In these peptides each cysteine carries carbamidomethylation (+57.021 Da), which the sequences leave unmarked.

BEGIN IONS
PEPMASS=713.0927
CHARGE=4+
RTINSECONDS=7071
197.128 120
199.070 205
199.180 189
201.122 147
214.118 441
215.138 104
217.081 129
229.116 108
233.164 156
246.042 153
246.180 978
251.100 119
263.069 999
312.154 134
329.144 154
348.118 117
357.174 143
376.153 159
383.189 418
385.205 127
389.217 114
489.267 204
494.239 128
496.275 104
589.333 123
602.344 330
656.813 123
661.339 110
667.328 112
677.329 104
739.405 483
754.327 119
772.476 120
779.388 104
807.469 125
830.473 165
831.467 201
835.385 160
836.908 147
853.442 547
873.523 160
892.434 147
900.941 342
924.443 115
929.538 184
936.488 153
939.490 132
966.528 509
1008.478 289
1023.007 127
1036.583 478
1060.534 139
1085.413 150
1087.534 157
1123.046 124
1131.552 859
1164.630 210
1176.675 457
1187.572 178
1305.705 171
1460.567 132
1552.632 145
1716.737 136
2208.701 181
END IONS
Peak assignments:
mz,ion
246.180,y2+
489.267,y4+
602.344,y5+
739.405,y6+
853.442,y7+
966.528,y8+
1176.675,y10+
1305.705,y11+
779.388,y13++
836.908,y14++
900.941,y15++
1023.007,y17++
1087.534,y18++
1187.572,y20++
214.118,b2+
329.144,b3+
892.434,y15-NH3++
348.118,internal SEM
357.174,internal IQD
376.153,internal DM[Oxidation]L
First choice: NVDM[Oxidation]LSEMIQDHDEPILNHLQDVK
Probability correct: 95%
Chemical formula: C120H193N33O43S2 | Calculated mass: 2848.3371 Da | Mass error: +1.6 ppm | Intensity explained: 41% | Source protein: NAP1L1 (MEDL_5331, A0A8S3Q040) | Taxon: Mytilus edulis | Precursor neutral mass: 2848.342 Da | Order not fixed by the main ion series: N1-V2, L5-S6, M8-I9, H12-D13, P15-I16, Q21-D22, V23-K24

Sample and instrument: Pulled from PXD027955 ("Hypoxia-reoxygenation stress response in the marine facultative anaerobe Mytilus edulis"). organism=Mytilus edulis. The sample: material: digestive gland mitochondria; extract: phosphoprotein enrichment; treatment: hypoxia-reoxygenation (10 min anoxia, 15 min reoxygenation). Protease for the digest: trypsin. Instrument | Q Exactive.